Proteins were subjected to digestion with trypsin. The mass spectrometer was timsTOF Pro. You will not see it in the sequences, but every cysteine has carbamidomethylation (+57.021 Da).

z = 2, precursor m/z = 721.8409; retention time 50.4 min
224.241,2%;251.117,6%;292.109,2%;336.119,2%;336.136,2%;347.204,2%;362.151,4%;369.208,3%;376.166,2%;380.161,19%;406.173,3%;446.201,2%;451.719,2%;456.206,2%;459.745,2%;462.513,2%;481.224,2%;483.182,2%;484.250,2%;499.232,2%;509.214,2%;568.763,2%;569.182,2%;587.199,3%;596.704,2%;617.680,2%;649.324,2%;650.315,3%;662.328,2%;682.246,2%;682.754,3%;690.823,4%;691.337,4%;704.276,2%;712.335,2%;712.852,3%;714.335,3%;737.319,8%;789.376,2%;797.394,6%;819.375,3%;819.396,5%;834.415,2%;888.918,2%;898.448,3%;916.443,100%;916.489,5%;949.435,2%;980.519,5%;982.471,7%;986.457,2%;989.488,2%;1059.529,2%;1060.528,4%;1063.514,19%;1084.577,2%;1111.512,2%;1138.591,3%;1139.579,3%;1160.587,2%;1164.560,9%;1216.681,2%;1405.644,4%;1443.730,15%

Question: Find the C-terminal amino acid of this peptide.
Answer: It is arginine (R).

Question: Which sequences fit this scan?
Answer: MFTFPQETNTAR
Posterior probability: 0.99

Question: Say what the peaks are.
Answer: 251.117 [a2+]; 347.204 [y3+]; 362.151 [b3-H2O+]; 380.161 [b3+]; 456.206 [int. PQET]; 509.214 [b4-H2O+]; 691.337 [y6+]; 819.396 [y7+]; 898.448 [y8-H2O+]; 916.443 [y8+]; 1063.514 [y9+]; 1164.560 [y10+]

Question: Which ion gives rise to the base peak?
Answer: The peak at m/z 916.443 comes from y8+, that is, the last 8 residues (PQETNTAR), charge 1+.

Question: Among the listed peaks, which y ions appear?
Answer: y3, y6, y7, y8, y9 and y10.